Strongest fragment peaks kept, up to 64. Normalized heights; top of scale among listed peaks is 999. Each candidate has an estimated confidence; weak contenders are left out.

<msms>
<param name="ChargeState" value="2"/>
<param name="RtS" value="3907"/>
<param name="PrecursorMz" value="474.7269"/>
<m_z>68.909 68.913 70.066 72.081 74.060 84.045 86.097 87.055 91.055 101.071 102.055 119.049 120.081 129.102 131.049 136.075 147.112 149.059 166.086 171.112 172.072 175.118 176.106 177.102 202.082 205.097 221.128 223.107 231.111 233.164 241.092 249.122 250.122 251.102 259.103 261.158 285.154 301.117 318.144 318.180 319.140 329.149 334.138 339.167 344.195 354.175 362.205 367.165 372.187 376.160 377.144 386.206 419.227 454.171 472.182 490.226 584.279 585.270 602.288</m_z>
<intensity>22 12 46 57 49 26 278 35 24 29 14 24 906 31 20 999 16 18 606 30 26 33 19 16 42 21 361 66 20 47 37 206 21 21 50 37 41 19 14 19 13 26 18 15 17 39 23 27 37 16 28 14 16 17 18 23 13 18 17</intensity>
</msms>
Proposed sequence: TFIGNSYF
Posterior probability: 0.95
Modifications: none | Elemental formula: C46H61N9O13 | Monoisotopic mass: 947.4389 Da | Intensity explained: 84% | Bonds covered: 5 of 7 | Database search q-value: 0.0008 | From protein: Ammonium transporter (PTTT1_LOCUS10125, A0A8J9X082) | Residues: 60-67 | Termini: one end was not made by the enzyme
Peaks accounted for:
- 166.086: y1 +F
- 329.149: y2 +Y
- 249.122: b2 +TF
- 362.205: b3 +I
- 419.227: b4 +G
- 231.111: b2-H2O
- 344.195: b3-H2O
- 602.288: b6-H2O
- 74.060: a1
- 221.128: a2
- 171.112: internal IG
- 172.072: internal GN
- 202.082: internal NS
- 223.107: internal SY-CO
- 233.164: internal FI-CO
- 241.092: internal GNS-H2O
- 251.102: internal SY
- 259.103: internal GNS
- 261.158: internal FI
- 285.154: internal IGN
- 318.180: internal FIG
- 372.187: internal IGNS
- 86.097: immonium L/I
- 87.055: immonium N
- 120.081: immonium F
- 136.075: immonium Y

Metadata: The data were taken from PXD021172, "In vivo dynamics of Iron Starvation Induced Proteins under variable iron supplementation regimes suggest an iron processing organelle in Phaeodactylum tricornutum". The sample was prepared from Phaeodactylum tricornutum. Sample details: material: cells. Proteolysis was carried out with trypsin. Instrument for these spectra: Q Exactive Plus.